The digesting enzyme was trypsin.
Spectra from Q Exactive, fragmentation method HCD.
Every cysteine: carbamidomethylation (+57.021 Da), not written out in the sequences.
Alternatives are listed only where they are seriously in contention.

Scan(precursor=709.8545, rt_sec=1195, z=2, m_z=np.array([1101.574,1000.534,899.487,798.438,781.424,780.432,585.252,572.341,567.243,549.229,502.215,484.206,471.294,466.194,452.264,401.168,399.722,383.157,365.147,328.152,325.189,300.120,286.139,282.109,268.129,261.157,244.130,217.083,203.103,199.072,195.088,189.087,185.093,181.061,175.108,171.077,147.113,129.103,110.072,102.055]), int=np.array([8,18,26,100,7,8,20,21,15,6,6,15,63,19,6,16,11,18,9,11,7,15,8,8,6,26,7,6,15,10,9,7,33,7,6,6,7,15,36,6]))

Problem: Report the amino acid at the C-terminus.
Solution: K, that is, lysine.

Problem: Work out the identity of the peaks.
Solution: 798.438 -> y7, 471.294 -> y4, 185.093 -> int(TT-H2O), 899.487 -> y8, 261.157 -> y2, 572.341 -> y5, 1000.534 -> y9, 401.168 -> b4-H2O, 129.103 -> y1-H2O, 300.120 -> b3-H2O, 203.103 -> int(TT), 399.722 -> y7++, 328.152 -> int(TPE), 199.072 -> b2-H2O, 780.432 -> y7-H2O, 1101.574 -> y10, 147.113 -> y1, 189.087 -> a2, 244.130 -> y2-NH3, 325.189 -> int(PIN), 175.108 -> int(TT-CO), 217.083 -> b2, 102.055 -> a1, 502.215 -> b5-H2O

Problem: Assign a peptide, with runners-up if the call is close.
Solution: ESTTTTPETPINK
Match confidence: 99%
Alternatives: none found